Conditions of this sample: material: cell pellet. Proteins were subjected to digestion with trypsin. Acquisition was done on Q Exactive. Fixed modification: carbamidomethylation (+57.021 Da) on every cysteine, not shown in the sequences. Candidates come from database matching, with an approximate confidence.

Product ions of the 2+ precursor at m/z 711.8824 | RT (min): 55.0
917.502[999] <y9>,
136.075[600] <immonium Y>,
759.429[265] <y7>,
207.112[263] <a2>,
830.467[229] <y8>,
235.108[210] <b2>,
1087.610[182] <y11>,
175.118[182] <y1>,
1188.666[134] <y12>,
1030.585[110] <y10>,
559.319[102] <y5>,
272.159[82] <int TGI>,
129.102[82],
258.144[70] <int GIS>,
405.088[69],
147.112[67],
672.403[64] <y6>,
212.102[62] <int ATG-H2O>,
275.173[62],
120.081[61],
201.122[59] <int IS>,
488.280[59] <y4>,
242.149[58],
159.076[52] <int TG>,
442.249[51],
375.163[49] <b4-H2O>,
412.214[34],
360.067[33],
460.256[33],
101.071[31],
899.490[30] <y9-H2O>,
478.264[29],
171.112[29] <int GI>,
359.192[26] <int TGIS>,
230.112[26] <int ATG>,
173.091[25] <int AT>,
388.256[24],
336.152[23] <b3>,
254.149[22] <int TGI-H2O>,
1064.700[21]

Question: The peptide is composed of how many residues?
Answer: It has 14 residues.

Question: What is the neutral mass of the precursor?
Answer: With 1.00728 as the proton mass, (m/z − 1.00728) × 2 = 1421.750 Da.

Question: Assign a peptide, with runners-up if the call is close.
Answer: YATGISASLALAER, very strong, 99%

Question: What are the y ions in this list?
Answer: y1, y4, y5, y6, y7, y8, y9, y10, y11 and y12.

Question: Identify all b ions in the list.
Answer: b2 and b3.

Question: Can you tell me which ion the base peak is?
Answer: You are looking at y9 at m/z 917.502, which corresponds to the last 9 residues (SASLALAER), charge 1+.

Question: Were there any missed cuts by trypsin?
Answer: None present.